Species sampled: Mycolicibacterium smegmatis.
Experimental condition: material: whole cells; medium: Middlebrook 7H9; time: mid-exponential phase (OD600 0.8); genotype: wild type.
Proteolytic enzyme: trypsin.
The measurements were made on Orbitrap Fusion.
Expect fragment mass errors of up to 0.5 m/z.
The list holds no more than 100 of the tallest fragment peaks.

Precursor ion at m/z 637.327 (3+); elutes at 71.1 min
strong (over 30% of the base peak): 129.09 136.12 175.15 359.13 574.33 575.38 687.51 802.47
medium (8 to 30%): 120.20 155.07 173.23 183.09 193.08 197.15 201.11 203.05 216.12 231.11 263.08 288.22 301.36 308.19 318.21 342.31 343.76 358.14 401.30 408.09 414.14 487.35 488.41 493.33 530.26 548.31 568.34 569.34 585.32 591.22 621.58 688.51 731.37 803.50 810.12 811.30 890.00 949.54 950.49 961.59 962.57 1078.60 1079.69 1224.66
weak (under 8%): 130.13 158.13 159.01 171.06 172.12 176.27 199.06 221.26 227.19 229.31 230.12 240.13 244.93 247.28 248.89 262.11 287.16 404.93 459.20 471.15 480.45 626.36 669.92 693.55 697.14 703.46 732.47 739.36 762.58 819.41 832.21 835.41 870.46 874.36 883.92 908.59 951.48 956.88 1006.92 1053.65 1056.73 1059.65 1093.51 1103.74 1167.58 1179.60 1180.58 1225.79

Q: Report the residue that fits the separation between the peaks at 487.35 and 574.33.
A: Taking the difference yields 86.98, in agreement with serine (S), residue mass 87.03.

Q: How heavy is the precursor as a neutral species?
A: Using (m/z − 1.00728) × 3, the mass is 1908.959 Da.

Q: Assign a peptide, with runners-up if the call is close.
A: LKGDPGYTEFDISQALR, probability 99%

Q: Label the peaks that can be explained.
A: 120.20 (Imm-F); 136.12 (Imm-Y); 158.13 (y1-NH3); 175.15 (y1); 288.22 (y2); 359.13 (y3); 414.14 (b4); 487.35 (y4); 488.41 (y4 iso1); 493.33 (b5-H2O); 568.34 (b6); 574.33 (y5); 575.38 (y5 iso1); 687.51 (y6); 688.51 (y6 iso1); 731.37 (b7); 732.47 (b7 iso1); 802.47 (y7); 803.50 (y7 iso1); 890.00 (y16-H2O++); 949.54 (y8); 961.59 (b9); 1078.60 (y9); 1179.60 (y10)

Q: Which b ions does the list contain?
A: b4, b6, b7 and b9.

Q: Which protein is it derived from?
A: Glutamate decarboxylase (gadB, I7G5Y1), residues 386 to 402; it is shared, with other genes numbering 1.

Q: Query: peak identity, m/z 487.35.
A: m/z 487.35 is labelled y4, which refers to the last 4 residues (QALR), charge 1+.

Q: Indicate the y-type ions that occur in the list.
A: y1, y2, y3, y4, y5, y6, y7, y8, y9 and y10.